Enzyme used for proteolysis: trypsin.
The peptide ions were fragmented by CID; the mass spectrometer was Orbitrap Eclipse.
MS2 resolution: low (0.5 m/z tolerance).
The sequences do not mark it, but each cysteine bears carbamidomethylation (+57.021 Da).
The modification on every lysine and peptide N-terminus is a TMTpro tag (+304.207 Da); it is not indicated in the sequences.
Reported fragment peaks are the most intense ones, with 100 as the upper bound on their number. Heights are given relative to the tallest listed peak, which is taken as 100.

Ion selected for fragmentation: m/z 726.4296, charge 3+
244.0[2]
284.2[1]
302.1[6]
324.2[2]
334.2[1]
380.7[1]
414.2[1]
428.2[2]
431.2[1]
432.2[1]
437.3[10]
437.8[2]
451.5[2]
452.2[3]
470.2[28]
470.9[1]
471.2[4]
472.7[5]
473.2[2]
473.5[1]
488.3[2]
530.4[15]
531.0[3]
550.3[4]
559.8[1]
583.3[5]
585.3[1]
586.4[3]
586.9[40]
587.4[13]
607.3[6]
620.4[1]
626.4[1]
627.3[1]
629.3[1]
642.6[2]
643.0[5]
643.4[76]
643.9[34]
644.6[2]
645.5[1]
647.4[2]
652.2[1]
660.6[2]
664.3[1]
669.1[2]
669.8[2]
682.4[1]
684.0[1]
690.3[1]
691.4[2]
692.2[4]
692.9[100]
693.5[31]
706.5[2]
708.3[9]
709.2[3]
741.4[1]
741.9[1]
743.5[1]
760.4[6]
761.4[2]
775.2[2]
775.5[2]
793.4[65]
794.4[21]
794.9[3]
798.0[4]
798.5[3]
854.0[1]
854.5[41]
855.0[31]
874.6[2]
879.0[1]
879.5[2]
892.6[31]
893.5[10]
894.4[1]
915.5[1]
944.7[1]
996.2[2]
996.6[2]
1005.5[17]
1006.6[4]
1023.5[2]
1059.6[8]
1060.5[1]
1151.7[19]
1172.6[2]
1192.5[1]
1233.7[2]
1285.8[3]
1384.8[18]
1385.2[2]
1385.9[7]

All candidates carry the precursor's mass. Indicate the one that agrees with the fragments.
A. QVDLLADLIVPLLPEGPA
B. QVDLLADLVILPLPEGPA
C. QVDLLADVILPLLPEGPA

A fits best.

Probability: 0.99
Matched peaks: y3 (244.0) | b3++ (324.2) | b5++ (437.3) | y5-H2O (452.2) | y5 (470.2) | b7++ (530.4) | y6 (583.3) | b8++ (586.9) | b9++ (643.4) | b3 (647.4) | b10++ (692.9) | b4 (760.4) | b4 iso1 (761.4) | y8 (793.4) | y8 iso1 (794.4) | b12++ (798.0) | b13++ (854.5) | y9-H2O (874.6) | y9 (892.6) | y9 iso1 (893.5) | b16++ (996.2) | y10 (1005.5) | y10 iso1 (1006.6) | b7 (1059.6) | b7 iso1 (1060.5) | b9 (1285.8) | b10 (1384.8)